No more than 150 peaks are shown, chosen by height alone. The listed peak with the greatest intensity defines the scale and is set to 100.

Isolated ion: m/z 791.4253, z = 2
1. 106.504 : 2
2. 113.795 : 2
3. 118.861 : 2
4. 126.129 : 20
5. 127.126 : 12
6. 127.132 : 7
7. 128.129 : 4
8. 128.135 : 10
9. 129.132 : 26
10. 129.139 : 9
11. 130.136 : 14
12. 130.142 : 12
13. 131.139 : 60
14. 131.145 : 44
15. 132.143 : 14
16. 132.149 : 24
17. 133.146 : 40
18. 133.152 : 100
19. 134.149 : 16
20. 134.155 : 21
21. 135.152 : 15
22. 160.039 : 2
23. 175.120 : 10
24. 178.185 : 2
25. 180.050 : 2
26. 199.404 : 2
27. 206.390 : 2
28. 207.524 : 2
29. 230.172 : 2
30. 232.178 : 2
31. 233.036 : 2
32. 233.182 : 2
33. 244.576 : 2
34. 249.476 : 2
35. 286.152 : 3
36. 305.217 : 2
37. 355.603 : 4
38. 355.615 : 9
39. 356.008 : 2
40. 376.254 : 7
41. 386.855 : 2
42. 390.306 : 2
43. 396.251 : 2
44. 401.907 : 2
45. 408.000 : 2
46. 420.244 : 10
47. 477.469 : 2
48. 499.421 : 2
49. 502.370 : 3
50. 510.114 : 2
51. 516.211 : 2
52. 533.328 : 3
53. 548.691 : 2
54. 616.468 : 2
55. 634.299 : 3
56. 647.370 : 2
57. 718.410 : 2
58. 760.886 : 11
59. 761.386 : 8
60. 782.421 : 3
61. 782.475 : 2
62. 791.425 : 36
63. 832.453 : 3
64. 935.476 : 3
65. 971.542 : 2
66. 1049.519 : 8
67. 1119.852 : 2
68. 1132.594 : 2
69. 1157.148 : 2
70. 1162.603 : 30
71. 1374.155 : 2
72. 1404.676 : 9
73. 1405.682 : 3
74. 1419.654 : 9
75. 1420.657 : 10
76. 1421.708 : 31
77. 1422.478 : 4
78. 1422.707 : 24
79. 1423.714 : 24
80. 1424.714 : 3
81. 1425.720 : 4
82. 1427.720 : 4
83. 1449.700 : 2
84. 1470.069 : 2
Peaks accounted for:
y1 +R	175.12
y8	935.48
y9 +N	1049.52
y10 +L	1162.60
b1 +(+304.21)-D	420.24
b2 +L	533.33
b3 +N	647.37
b4 +A	718.41
b5 +N	832.45
b8 +VNS	1132.59
y2-NH3	286.15
y5-NH3	634.30
parent-H2O++	782.42
parent++	791.43
whole tag	305.22
reporter ion	126.13
reporter ion	127.13
reporter ion	127.13
reporter ion	128.13
reporter ion	128.14
reporter ion	129.13
reporter ion	129.14
reporter ion	130.14
reporter ion	130.14
reporter ion	131.14
reporter ion	131.15
reporter ion	132.14
reporter ion	132.15
reporter ion	133.15
reporter ion	133.15
reporter ion	134.15
reporter ion	134.16
reporter ion	135.15
Peptide matches:
#1 (+304.21)-DLNANVNSFQR	0.99
Error: +8.1 ppm; Intensity explained: 71%; Backbone bonds with an ion: 7 of 10; Source protein: V-type proton ATPase 116 kDa subunit a 4 (Atp6v0a4, Q920R6); Position in protein: 39-49; Organism: Mus musculus; Neutral mass: 1580.836 Da

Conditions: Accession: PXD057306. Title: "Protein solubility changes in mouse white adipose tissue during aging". Taxonomy: Mus musculus. The sample: run type: fraction series; material: white adipose tissue; fraction: basic pH reverse phase fraction 26. Proteins were proteolysed with trypsin. The peptide ions were fragmented by HCD; the mass spectrometer was Q Exactive HF.